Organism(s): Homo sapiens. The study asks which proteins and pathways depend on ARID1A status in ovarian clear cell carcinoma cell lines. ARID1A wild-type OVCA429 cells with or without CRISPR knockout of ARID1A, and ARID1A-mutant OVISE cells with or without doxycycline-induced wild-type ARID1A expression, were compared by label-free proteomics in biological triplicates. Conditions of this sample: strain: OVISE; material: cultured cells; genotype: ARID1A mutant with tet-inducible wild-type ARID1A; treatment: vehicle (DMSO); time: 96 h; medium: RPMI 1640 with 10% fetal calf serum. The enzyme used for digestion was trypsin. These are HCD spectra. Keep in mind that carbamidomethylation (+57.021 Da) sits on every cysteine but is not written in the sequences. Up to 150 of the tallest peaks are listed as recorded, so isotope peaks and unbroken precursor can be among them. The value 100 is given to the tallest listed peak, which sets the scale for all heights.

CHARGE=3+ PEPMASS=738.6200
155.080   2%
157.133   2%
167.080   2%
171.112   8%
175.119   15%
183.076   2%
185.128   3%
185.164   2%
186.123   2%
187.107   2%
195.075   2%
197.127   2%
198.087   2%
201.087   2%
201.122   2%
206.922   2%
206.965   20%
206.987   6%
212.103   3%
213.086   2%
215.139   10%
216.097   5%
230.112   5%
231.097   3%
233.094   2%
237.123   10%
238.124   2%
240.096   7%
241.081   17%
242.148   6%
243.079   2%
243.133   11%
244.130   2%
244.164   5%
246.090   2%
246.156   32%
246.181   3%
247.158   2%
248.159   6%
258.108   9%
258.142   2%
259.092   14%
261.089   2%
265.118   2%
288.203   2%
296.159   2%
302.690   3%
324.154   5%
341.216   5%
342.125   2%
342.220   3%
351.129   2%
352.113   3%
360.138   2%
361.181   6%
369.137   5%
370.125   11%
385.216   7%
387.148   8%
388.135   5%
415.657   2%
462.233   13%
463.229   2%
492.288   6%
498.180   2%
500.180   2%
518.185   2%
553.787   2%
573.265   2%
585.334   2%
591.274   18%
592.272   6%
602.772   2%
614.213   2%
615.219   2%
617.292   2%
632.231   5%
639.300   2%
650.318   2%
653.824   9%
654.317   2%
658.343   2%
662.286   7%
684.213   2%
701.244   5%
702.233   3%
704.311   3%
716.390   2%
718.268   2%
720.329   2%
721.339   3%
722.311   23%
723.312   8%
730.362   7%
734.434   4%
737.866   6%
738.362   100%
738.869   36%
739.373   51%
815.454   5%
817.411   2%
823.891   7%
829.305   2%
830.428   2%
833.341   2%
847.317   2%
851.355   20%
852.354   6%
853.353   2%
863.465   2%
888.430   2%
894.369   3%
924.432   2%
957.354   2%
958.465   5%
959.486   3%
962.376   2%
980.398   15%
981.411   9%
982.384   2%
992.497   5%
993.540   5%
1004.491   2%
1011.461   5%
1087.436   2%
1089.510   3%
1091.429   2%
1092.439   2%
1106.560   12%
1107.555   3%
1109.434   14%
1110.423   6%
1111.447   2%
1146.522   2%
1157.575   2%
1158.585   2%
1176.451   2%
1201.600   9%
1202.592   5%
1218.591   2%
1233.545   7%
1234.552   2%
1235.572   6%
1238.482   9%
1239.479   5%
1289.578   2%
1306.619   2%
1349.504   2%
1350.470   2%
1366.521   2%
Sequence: QEEMNSQQEEEEMETDAR with an M+1 precursor [0.35]; QEEMNSQQ(deam)EEEEMETDAR [0.35]; QEEMNSQ(deam)QEEEEMETDAR [0.15]
Organism: Homo sapiens | Measured neutral mass: 2212.838 Da (M+1 peak)
Marked peaks for the first candidate:
ion	m/z
y1	175.119
int(SQ-H2O)	198.087
int(ET-H2O)	213.086
int(SQ)	216.097
a2	230.112
int(ET)	231.097
int(EM-CO)	233.094
b2-H2O	240.096
b2-NH3	241.081
int(EM-H2O)	243.079
int(MN)	246.090
y2	246.156
y2 13C	247.158
b2	258.108
int(EE)	259.092
int(EM)	261.089
y3	361.181
b3-H2O	369.137
b3-NH3	370.125
b3	387.148
int(EEE)	388.135
y4	462.233
b4-H2O	500.180
b4	518.185
y5-H2O	573.265
y5	591.274
y5 13C	592.272
b5-H2O	614.213
b5-H2O 13C	615.219
b5	632.231
b6-H2O	701.244
b6-NH3	702.233
y6-H2O	704.311
y6	722.311
y6 13C	723.312
b7-H2O	829.305
y7-H2O	833.341
b7	847.317
y7	851.355
y7 13C	852.354
y7 13C2	853.353
b8-H2O	957.354
y8-H2O	962.376
y8	980.398
y9-H2O	1091.429
y9-H2O 13C	1092.439
y9	1109.434
y10	1238.482
y10 13C	1239.479
y11-NH3	1349.504
y11	1366.521